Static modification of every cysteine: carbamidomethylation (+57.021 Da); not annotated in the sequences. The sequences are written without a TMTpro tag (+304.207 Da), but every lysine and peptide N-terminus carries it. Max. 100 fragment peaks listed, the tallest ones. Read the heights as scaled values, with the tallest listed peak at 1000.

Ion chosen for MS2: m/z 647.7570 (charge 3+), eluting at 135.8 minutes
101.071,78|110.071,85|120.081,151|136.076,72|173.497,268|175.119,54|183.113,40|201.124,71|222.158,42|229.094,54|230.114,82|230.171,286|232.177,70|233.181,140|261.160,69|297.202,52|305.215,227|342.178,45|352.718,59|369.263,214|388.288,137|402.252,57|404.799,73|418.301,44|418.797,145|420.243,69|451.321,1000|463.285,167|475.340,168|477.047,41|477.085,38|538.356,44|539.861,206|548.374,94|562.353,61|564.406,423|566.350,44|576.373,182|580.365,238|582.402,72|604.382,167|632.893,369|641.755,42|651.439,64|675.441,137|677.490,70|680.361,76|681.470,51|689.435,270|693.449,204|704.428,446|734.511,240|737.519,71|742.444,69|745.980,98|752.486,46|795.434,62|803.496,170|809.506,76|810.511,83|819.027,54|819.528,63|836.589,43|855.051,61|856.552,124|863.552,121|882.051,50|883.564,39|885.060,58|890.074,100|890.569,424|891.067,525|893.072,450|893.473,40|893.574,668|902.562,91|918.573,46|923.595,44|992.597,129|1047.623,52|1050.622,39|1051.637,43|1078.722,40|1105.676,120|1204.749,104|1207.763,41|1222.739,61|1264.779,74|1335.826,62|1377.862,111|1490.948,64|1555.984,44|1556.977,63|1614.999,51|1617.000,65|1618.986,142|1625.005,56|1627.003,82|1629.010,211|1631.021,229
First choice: KVLEEGLLK
Est. probability: 0.99
PTMs: only the fixed ones; Formula: C71[13C]21H160N14[15N]6O23; Theoretical neutral mass: 1940.2492 Da; Backbone bonds with an ion: 8 of 8; Protein match: Myb-binding protein 1A (Mybbp1a, Q7TPV4); Taxon: Mus musculus; Observed mass: 1940.249 Da
Matched peaks: 451.32 = y1 | 564.41 = y2 | 677.49 = y3 | 734.51 = y4 | 863.55 = y5 | 992.60 = y6 | 1105.68 = y7 | 1204.75 = y8 | 402.25 = y8+++ | 737.52 = b1 | 369.26 = b1++ | 836.59 = b2 | 418.80 = b2++ | 475.34 = b3++ | 1078.72 = b4 | 539.86 = b4++ | 1207.76 = b5 | 604.38 = b5++ | 1264.78 = b6 | 632.89 = b6++ | 1377.86 = b7 | 689.44 = b7++ | 1490.95 = b8 | 745.98 = b8++ | 641.76 = precursor-H2O+++ | 305.22 = tag ion
Probably co-isolated: GTIQVVTQGTSLK/3 at m/z 647.39, with 463.29 = b2 | 576.37 = b3 | 651.44 = y3 | 704.43 = b4 | 752.49 = y4 | 803.50 = b5 | 809.51 = y5 | 902.56 = b6

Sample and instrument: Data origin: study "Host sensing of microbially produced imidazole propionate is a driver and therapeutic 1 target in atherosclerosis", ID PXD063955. The sample is from Mus musculus. Cells lysed in 2% SDS/TCEP buffer with protease and phosphatase inhibitors, boiled, clarified; protein digested and analysed by LC-MS/MS on an Orbitrap Fusion, likely isobaric-labelled multiplexes with peptide fractions. enzyme=trypsin. Mass spectrometer: Orbitrap Fusion. Fragmentation method: HCD.